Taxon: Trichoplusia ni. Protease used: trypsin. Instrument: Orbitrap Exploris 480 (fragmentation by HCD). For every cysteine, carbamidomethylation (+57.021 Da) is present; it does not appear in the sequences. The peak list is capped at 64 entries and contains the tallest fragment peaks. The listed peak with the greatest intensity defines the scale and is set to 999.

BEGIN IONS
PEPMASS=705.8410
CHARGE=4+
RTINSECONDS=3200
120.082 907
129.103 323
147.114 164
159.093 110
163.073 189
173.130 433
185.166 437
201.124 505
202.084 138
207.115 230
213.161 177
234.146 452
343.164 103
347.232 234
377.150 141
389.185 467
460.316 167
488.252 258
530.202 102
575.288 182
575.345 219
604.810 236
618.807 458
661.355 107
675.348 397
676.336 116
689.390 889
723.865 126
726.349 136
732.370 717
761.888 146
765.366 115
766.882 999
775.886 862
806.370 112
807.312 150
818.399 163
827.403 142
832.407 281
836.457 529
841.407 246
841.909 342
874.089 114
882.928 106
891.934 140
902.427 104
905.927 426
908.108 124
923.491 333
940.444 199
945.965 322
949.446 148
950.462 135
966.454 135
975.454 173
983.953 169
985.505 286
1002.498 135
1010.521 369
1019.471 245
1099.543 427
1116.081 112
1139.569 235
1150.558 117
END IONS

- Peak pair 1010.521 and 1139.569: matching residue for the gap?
  The gap is 129.048, which matches glutamate (E), residue mass 129.043.

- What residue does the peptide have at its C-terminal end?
  K = lysine.

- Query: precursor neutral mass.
  The m/z less the proton mass (1.00728), all multiplied by 4, is 2819.335 Da.

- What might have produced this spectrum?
  VTAERDEALNHLNSMESSFNDLLSK, confident

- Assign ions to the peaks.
    147.114 y1
  234.146 y2
  347.232 y3
  460.316 y4
  575.345 y5
  689.390 y6
  836.457 y7
  923.491 y8
  1010.521 y9
  1139.569 y10
  874.089 y23^3+
  201.124 b2
  985.505 b9
  1099.543 b10
  618.807 b11^2+
  675.348 b12^2+
  732.370 b13^2+
  775.886 b14^2+
  841.407 b15^2+
  905.927 b16^2+
  949.446 b17^2+
  129.103 y1-H2O
  723.865 b13-NH3^2+
  766.882 b14-H2O^2+
  832.407 b15-H2O^2+
  940.444 b17-H2O^2+
  983.953 b18-H2O^2+
  173.130 a2
  202.084 internal-NS
  343.164 internal-NDL
  377.150 internal-FND
  120.082 immonium F
  841.909 b15^2+ iso1